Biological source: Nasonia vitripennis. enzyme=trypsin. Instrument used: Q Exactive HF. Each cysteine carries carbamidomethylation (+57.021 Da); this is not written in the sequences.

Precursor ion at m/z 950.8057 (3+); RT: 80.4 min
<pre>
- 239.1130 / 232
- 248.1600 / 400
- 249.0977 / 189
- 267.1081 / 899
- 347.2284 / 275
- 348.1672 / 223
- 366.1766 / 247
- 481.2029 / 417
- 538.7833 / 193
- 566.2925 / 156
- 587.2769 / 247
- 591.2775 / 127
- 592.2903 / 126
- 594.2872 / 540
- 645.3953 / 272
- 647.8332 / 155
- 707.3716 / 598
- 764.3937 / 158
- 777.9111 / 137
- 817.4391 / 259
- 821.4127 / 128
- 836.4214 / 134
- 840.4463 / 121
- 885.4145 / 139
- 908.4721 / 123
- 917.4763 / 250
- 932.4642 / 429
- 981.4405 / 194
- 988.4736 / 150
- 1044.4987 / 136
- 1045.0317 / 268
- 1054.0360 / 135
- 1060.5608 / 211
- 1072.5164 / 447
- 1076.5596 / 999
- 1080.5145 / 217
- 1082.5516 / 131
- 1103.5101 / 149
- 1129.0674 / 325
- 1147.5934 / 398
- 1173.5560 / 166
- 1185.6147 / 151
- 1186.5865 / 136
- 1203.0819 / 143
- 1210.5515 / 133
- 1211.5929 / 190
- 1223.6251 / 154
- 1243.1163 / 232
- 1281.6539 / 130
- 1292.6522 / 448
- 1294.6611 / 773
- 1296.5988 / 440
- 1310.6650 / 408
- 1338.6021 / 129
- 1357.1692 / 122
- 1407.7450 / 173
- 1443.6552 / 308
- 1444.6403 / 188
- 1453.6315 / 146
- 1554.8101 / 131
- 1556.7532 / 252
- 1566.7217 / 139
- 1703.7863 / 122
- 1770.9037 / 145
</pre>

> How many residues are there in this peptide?
The peptide is 26 residues long.

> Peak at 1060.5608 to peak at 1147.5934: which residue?
Subtraction gives 87.0326, which matches the residue mass of serine (S) (87.0320).

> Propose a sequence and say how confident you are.
* HEVDILGGCVTDFIFSKDGDAQVVTK	0.99

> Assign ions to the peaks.
239.1130 -> a2+, 248.1600 -> y2+, 249.0977 -> b2-H2O+, 267.1081 -> b2+, 347.2284 -> y3+, 348.1672 -> b3-H2O+, 366.1766 -> b3+, 481.2029 -> b4+, 566.2925 -> a5+, 591.2775 -> b11++, 594.2872 -> b5+, 645.3953 -> y6+, 647.8332 -> y12++, 707.3716 -> b6+, 764.3937 -> b7+, 777.9111 -> y14++, 817.4391 -> y8+, 821.4127 -> b8+, 932.4642 -> y9+, 981.4405 -> b9+, 1060.5608 -> y10+, 1072.5164 -> y20++, 1080.5145 -> b10+, 1103.5101 -> b20++, 1129.0674 -> y21++, 1147.5934 -> y11+, 1243.1163 -> y23++, 1292.6522 -> y24++, 1294.6611 -> y12+, 1296.5988 -> b12+, 1357.1692 -> y25++, 1407.7450 -> y13+, 1443.6552 -> b13+, 1554.8101 -> y14+, 1556.7532 -> b14+, 1770.9037 -> y16+

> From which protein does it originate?
Apolipophorins (100120378, A0A7M7G5E8), residues 157 to 182.

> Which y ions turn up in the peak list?
y2, y3, y6, y8, y9, y10, y11, y12, y13, y14, y16, y20, y21, y23, y24 and y25.

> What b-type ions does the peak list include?
b2, b3, b4, b5, b6, b7, b8, b9, b10, b11, b12, b13, b14 and b20.